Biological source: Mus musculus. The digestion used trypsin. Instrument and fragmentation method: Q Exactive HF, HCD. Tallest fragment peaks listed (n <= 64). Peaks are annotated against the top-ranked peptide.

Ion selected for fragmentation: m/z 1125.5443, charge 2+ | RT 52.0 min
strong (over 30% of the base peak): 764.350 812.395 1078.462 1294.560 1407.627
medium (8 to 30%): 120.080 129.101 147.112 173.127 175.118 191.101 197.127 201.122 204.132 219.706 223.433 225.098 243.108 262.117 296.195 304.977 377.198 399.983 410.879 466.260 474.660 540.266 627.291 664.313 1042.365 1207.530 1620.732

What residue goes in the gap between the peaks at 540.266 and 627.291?
Subtraction gives 87.025, which matches the residue mass of serine (S) (87.032).

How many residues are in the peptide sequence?
20 residues in total.

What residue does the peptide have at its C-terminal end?
The residue is lysine (K).

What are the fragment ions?
129.101 y1-18; 147.112 y1; 173.127 a2; 201.122 b2; 225.098 internal HS; 243.108 internal QN; 296.195 b3-18; 377.198 y3; 540.266 y4; 627.291 y5; 764.350 y6; 812.395 b15^2; 1078.462 y9; 1207.530 y10; 1294.560 y11; 1407.627 y12; 1620.732 y14

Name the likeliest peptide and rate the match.
LSLSTQNVLSEGQEHSYTEK (99%)